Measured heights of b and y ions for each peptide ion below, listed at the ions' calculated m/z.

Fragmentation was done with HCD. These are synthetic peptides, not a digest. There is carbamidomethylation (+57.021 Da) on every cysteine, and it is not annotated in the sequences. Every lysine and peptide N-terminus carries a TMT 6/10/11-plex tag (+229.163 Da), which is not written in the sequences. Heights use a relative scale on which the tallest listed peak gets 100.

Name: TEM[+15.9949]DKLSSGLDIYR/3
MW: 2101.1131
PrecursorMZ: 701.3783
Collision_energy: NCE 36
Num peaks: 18
175.119 69 y1
331.218 12 b1
338.182 6 y2
451.266 100 y3
460.260 19 b2
596.836 6 b6(2+)
679.377 12 y5
690.906 94 y10(2+)
712.379 6 b9(2+)
722.323 6 b4
736.399 12 y6
748.420 12 y11(2+)
823.431 12 y7
826.434 56 b11(2+)
882.976 12 b12(2+)
910.463 19 y8
964.508 19 b13(2+)
1023.547 12 y9

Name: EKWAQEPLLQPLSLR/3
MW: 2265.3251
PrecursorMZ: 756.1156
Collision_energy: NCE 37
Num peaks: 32
175.119 28 y1
288.203 4 y2
293.190 2 y5(2+)
358.739 12 b2(2+)
359.213 11 b1
375.235 7 y3
451.779 21 b3(2+)
487.297 37 b4(2+)
488.319 5 y4
518.829 4 y9(2+)
551.326 65 b5(2+)
585.372 56 y5
615.848 100 b6(2+)
664.374 44 b7(2+)
713.430 23 y6
716.471 5 b2
720.916 49 b8(2+)
777.458 23 b9(2+)
826.515 28 y7
841.488 19 b10(2+)
902.550 5 b3
939.599 11 y8
946.556 5 b12(2+)
954.567 7 y14(2+)
973.587 9 b4
1036.651 75 y9
1101.646 11 b5
1165.694 12 y10
1230.688 12 b6
1293.753 9 y11
1364.790 9 y12
1550.869 4 y13

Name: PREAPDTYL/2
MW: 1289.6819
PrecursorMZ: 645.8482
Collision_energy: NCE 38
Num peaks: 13
132.102 3 y1
295.165 10 y2
342.206 5 b4(2+)
390.732 4 b5(2+)
448.245 100 b6(2+)
498.769 24 b7(2+)
580.301 13 b8(2+)
608.293 2 y5
612.367 6 b3
683.404 4 b4
895.484 15 b6
996.531 7 b7
1159.594 1 b8